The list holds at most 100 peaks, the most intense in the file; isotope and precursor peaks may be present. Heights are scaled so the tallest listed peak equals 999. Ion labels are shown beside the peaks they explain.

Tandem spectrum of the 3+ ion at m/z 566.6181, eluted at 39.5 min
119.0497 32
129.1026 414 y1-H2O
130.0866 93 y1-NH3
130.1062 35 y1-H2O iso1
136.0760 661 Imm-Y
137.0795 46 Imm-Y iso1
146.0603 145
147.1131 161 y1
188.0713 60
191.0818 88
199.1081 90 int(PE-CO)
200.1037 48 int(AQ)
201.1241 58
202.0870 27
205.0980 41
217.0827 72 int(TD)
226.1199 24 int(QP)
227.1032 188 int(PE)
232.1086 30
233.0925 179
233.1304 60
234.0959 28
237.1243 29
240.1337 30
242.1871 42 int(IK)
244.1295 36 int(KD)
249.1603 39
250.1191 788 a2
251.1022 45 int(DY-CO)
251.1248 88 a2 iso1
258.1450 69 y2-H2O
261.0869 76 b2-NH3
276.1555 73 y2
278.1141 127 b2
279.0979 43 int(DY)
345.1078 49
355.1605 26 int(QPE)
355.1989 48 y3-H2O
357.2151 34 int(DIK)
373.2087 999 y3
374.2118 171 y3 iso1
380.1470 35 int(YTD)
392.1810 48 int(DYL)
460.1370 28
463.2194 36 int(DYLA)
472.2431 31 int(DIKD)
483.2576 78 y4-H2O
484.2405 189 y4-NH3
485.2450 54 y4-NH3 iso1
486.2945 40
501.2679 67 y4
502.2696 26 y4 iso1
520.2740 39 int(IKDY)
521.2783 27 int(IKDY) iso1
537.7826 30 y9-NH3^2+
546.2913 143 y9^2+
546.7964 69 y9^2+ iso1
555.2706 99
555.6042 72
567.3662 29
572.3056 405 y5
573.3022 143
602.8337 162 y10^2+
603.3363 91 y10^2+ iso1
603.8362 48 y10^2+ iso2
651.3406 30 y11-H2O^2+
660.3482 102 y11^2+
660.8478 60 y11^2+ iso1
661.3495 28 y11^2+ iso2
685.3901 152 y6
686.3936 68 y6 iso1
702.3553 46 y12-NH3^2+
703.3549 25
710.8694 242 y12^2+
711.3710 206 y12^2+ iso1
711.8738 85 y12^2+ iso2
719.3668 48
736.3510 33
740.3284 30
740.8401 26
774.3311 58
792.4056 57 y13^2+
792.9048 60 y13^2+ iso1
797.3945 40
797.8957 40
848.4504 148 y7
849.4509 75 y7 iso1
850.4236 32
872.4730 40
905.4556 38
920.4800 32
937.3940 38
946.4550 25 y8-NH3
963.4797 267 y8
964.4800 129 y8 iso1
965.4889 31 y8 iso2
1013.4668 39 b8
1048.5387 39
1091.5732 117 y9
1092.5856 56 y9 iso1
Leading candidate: NYTDIKDYLAQPEK, 99%
Mods: none
Formula: C76H116N18O26
Calculated mass: 1696.8308 Da
Explained intensity: 82%
Precursor neutral mass: 1696.832 Da
Residues the ladder does not order: none

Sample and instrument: Origin (species): Homo sapiens. The spectra were recorded with HCD fragmentation.